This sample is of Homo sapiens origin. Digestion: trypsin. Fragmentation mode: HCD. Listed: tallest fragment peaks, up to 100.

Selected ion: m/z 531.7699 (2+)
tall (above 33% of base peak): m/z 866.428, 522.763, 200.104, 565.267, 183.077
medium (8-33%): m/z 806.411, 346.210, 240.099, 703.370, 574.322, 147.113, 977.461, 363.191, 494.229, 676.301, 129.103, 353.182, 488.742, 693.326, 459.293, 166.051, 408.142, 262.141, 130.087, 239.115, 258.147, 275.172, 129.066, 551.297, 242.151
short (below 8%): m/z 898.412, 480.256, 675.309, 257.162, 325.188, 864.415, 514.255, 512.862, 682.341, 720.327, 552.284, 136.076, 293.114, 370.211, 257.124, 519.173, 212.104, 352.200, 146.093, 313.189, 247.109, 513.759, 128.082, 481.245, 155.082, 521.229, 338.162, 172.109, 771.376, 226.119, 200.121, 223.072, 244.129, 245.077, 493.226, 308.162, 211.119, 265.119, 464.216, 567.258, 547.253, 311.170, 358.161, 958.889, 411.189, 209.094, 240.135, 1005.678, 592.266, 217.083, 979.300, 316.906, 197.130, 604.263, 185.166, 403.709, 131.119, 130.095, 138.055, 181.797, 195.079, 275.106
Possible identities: {"QQLQAMTDK": "firm"}
Mods: none; Chemical formula: C43H75N13O16S; Calculated mass: 1061.5175 Da; Matched intensity: 50%; Cleavages seen: 7 of 8; Neutral mass: 1061.525 Da; Stretches of unproven order: none
Peak assignments: y(1)-H2O at 129.103, y(1)-NH3 at 130.087, y(1) at 147.113, QA-CO internal at 172.109, QA internal at 200.104, TD internal at 217.083, b(2)-H2O at 239.115, b(2)-NH3 at 240.099, QL internal at 242.151, y(2)-H2O at 244.129, b(2) at 257.124, y(2) at 262.141, LQA internal at 313.189, y(6)-H2O^2 at 338.162, b(3)-H2O at 352.200, b(3)-NH3 at 353.182, y(3) at 363.191, b(3) at 370.211, y(7)^2 at 403.709, b(4)-H2O at 480.256, b(4)-NH3 at 481.245, y(4) at 494.229, prec-H2O^2 at 522.763, y(5)-H2O at 547.253, b(5)-H2O at 551.297, b(5)-NH3 at 552.284, y(5) at 565.267, y(6)-H2O at 675.309, y(6)-NH3 at 676.301, b(6)-H2O at 682.341, y(6) at 693.326, y(7) at 806.411, b(8)-H2O at 898.412